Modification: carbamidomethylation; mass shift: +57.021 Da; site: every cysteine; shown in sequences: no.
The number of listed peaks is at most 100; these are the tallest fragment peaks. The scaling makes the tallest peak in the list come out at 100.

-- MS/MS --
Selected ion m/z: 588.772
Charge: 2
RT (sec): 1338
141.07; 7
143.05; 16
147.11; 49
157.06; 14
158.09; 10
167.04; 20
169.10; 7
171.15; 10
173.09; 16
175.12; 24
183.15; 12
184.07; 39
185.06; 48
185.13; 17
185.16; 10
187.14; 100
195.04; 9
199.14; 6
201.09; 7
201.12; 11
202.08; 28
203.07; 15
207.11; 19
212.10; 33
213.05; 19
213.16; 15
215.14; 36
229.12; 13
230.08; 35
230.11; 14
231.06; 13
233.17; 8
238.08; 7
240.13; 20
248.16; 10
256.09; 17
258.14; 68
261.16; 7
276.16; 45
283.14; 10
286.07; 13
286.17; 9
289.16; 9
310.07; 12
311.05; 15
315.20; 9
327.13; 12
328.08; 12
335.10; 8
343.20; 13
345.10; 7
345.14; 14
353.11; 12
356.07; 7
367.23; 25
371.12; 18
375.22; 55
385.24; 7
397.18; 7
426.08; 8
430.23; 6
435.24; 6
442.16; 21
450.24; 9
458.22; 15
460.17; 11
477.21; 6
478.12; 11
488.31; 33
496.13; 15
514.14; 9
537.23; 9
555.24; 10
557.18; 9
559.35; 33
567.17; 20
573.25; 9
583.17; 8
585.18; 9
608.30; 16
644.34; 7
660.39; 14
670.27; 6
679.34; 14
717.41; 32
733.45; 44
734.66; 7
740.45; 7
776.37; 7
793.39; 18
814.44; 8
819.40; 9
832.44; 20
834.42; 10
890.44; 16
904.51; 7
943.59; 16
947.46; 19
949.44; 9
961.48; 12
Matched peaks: 147.11 y1 | 276.16 y2 | 375.22 y3 | 488.31 y4 | 559.35 y5 | 660.39 y6 | 717.41 y7 | 832.44 y8 | 947.46 y9 | 230.08 b2 | 345.10 b3 | 258.14 y2-H2O | 814.44 y8-H2O | 213.05 b2-NH3 | 328.08 b3-NH3 | 202.08 a2 | 212.10 GTA-H2O internal | 230.11 GTA internal | 286.17 TAL internal | 343.20 GTAL internal | 345.14 DGTA internal | 385.24 TALV internal
Leading candidate: NDDDGTALVEK, 99%
PTMs: none | Chemical formula: C47H77N13O22 | Calculated monoisotopic mass: 1175.5306 Da | Explained intensity: 34% | Bonds covered: 9 of 10 | Protein: 6-phosphogluconate dehydrogenase, decarboxylating (MMYC01_202866, A0A175W9A6) | Residues: 271-281 | Neutral mass: 1175.529 Da | Specificity: one end was not made by the enzyme | Order taken from the database: N1-D2

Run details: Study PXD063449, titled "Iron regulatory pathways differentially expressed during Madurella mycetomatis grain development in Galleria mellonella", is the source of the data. Sample origin: Madurella mycetomatis. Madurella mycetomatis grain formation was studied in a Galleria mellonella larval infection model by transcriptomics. The sample: strain: MM55; material: mycelia; treatment: iron limitation; time: 7 days; medium: iron-deplete yeast nitrogen base with glucose and glutamine, pH 6.5; extract: SDS lysate, FASP tryptic digest. Digestion: trypsin. Fragmentation: HCD; instrument: Q Exactive.